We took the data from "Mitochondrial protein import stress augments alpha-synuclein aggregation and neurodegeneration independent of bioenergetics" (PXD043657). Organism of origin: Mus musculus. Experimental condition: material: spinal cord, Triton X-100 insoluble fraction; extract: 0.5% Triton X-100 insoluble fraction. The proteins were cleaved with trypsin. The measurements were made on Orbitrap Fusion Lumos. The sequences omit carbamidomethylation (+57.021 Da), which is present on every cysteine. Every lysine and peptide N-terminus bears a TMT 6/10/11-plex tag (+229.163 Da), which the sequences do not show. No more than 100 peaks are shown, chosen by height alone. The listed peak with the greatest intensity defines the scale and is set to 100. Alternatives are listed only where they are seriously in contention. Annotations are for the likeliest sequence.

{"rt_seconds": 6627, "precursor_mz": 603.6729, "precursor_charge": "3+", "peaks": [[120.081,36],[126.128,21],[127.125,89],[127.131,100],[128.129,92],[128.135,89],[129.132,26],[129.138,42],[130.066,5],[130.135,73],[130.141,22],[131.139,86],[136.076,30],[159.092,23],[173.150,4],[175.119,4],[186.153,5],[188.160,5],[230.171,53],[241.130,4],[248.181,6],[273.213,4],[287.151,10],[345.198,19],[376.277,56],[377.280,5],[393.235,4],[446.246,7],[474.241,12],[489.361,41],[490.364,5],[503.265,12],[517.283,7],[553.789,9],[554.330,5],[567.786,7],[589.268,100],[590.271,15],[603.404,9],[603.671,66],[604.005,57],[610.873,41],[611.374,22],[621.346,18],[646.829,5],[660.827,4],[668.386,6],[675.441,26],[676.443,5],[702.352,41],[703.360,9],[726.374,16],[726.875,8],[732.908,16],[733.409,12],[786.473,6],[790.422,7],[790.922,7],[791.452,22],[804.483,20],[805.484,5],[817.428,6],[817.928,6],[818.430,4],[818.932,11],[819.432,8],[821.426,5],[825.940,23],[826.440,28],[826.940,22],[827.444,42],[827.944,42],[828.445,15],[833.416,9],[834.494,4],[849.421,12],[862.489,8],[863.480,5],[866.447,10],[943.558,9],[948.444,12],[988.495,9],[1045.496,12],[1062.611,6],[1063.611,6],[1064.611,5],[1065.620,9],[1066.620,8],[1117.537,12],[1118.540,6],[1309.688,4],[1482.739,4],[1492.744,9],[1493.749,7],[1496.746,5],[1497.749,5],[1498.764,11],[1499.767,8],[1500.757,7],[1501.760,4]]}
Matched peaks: y1 (376.277); y2 (489.361); y3 (675.441); y4 (804.483); y6^2 (554.330); y7^2 (610.873); y8^2 (668.386); y9^2 (732.908); b1 (345.198); b2 (474.241); b3 (589.268); b4 (702.352); b5 (849.421); b6^2 (503.265); b7^2 (567.786); b8^2 (660.827); y4-H2O (786.473); y5-NH3 (943.558); b6-NH3 (988.495); b7-NH3 (1117.537); a2 (446.246); a5 (821.426); precursor^3 (603.671); imm F (120.081); imm W (159.092); tag ion (230.171); reporter ion (126.128); reporter ion (127.125); reporter ion (127.131); reporter ion (128.129); reporter ion (128.135); reporter ion (129.132); reporter ion (129.138); reporter ion (130.135); reporter ion (130.141); reporter ion (131.139); y1 iso1 (377.280); y2 iso1 (490.364); b3 iso1 (590.271); precursor^3 iso1 (604.005); y7^2 iso1 (611.374); y3 iso1 (676.443); b4 iso1 (703.360); y9^2 iso1 (733.409); y4 iso1 (805.484); b7-NH3 iso1 (1118.540)
Possible peptides:
  DEDLFREWLK | confident
PTMs: only the fixed ones; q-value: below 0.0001; Source protein: Barrier-to-autointegration factor (Banf1, O54962); Taxon: Mus musculus